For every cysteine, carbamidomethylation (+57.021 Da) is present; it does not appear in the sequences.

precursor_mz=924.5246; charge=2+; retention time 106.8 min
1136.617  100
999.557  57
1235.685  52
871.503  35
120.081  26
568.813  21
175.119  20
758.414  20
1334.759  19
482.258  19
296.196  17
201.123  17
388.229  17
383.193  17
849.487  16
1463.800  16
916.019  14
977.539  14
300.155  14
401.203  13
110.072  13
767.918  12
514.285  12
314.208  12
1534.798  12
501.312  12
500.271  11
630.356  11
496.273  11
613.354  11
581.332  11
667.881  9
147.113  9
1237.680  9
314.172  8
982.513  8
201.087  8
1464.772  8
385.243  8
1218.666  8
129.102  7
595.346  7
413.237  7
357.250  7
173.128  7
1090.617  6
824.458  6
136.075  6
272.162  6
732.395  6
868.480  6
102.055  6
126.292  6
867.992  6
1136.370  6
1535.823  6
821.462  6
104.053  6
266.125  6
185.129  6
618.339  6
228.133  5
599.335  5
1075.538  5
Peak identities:
175.119,y1
388.229,y4
501.312,y5
630.356,y6
758.414,y7
871.503,y8
999.557,y9
1136.617,y10
568.813,y10^2+
1235.685,y11
618.339,y11^2+
1334.759,y12
667.881,y12^2+
1463.800,y13
732.395,y13^2+
767.918,y14^2+
824.458,y15^2+
201.123,b2
314.208,b3
385.243,b4
514.285,b5
613.354,b6
849.487,b8
977.539,b9
1090.617,b10
1218.666,b11
296.196,b3-H2O
496.273,b5-H2O
595.346,b6-H2O
173.128,a2
357.250,a4
916.019,precursor-NH3^2+
185.129,internal IA
201.087,internal AE
266.125,internal HQ
272.162,internal SIA
300.155,internal AEV
314.172,internal IAE
401.203,internal SIAE
413.237,internal IAEV
102.055,immonium E
110.072,immonium H
Best match: LSIAEVVHQLQEIAAAR
Match probability: 0.99
Elemental formula: C81H138N24O25
Theoretical neutral mass: 1847.0265 Da
Mass error: +4.4 ppm
Matched intensity: 77%
Bond coverage: 13 of 16
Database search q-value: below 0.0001
Protein: Cyclin-G-associated kinase (GAK, O14976)
Residues: 304-320

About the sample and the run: The biological source of the sample is Homo sapiens. The sample: strain: VCaP; material: prostate cancer cell line. Protein digestion was performed with trypsin. These are HCD spectra acquired on Q Exactive Plus.